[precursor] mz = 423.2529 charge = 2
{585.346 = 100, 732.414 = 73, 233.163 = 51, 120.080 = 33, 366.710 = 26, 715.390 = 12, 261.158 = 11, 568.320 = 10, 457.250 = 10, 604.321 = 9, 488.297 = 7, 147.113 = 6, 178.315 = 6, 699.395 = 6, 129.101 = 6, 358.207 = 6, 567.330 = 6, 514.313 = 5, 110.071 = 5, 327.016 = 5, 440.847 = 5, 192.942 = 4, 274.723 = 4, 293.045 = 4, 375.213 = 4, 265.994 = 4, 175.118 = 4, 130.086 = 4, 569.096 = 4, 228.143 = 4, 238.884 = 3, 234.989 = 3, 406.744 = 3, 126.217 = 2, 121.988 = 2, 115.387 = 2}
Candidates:
#1 LFARPNK (very high, 99%)
Mods: none | Formula: C39H64N12O9 | Share of listed intensity explained: 83% | Backbone bonds with an ion: 6 of 6 | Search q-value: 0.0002 | Order taken from the database: none
Assigned peaks:
  120.080 imm(F)
  129.101 y1-H2O
  130.086 y1-NH3
  147.113 y1
  228.143 int AR
  233.163 a2
  261.158 b2
  358.207 y3
  366.710 y6 2+
  375.213 int FAR
  488.297 b4
  514.313 y4
  567.330 b5-H2O
  568.320 b5-NH3
  585.346 b5
  699.395 b6
  715.390 y6-NH3
  732.414 y6

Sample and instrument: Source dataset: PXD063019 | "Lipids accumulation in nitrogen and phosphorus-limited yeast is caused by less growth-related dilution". Organisms in this study: Yarrowia lipolytica and Rhodotorula toruloides. Sample conditions: strain: IFO0880; material: cells; method: label-free data-dependent acquisition, Orbitrap Fusion Lumos. For digestion, trypsin was used. Which fragmentation method? HCD.